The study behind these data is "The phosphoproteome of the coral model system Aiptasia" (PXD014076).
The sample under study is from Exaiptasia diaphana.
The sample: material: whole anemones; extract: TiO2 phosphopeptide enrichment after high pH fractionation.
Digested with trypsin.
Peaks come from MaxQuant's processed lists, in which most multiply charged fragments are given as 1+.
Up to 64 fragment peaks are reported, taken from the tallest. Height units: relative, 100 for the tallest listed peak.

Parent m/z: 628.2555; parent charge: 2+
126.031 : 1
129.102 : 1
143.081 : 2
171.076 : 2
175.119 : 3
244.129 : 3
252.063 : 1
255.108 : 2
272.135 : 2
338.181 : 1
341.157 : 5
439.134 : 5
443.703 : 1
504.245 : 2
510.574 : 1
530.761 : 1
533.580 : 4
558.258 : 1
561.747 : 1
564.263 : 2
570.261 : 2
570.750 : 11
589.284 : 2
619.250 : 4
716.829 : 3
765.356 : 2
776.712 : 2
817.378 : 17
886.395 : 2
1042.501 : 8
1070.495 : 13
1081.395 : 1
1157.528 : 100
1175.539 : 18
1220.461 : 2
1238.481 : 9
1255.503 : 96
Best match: DRS[+79.9663]PMGGHYR
Confidence: 99%
Mods: phosphorylation on S3
Calculated mass: 1254.4965 Da
Matched intensity: 45%
Bond coverage: 5 of 9
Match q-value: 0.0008
Marked peaks: 175.12 -> y1, 338.18 -> y2, 589.28 -> y5, 817.38 -> y7, 272.14 -> b2, 439.13 -> b3, 1081.40 -> b9, 886.40 -> y8-H3PO4, 443.70 -> y8-H3PO4++, 1042.50 -> y9-H3PO4, 255.11 -> b2-NH3, 341.16 -> b3-H3PO4, 619.25 -> parent-H2O++, 1255.50 -> parent